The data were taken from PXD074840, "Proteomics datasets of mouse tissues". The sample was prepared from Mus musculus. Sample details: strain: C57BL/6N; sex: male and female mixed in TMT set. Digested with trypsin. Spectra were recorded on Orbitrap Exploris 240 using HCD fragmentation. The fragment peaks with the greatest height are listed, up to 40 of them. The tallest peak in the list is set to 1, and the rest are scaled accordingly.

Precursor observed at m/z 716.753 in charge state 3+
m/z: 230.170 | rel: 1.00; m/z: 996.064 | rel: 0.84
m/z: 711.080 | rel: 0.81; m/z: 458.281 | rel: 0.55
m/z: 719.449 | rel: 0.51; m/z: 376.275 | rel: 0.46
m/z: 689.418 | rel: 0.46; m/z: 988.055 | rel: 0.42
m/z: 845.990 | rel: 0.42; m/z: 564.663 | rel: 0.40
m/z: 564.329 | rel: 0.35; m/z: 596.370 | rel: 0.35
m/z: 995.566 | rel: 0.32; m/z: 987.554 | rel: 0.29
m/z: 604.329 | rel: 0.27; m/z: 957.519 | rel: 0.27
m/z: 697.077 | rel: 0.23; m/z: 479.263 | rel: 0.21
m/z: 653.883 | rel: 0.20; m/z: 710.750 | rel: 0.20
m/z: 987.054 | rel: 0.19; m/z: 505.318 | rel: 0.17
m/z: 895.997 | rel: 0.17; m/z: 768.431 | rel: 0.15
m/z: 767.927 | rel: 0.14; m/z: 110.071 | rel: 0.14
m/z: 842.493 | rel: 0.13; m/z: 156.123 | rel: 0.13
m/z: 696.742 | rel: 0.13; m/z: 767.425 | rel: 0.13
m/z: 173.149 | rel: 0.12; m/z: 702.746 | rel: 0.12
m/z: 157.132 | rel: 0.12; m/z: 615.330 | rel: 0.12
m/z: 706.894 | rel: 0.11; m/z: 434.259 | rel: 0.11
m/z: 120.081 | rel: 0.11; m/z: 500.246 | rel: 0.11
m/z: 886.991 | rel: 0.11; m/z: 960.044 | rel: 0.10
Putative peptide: [+229.1629]-LDLRDDK[+229.1629]DTIEK[+229.1629], confident
Formula: C85[13C]12H165N20[15N]3O30
Bonds covered: 6 of 11
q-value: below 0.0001
Residues the ladder does not order: L1-D2, L3-D5, K7-D8, T9-I10
Fragment annotation: y1 +K[+229.1629] at 376.275, y2 +E at 505.318, y4 +TI at 719.449, y6^2+ +K[+229.1629]D at 596.370, y7^2+ +D at 653.883, y10^2+ +LRD at 845.990, y10^3+ at 564.329, b2 +[+229.1629]-LD at 458.281, b5 +LRD at 842.493, b6 +D at 957.519, b6^2+ at 479.263, b11^2+ at 886.991, b8-NH3^2+ at 706.894, precursor-H2O^3+ at 710.750, precursor-NH3^3+ at 711.080, int(DLRD) at 500.246, whole tag at 230.170, y10^3+ 13C at 564.663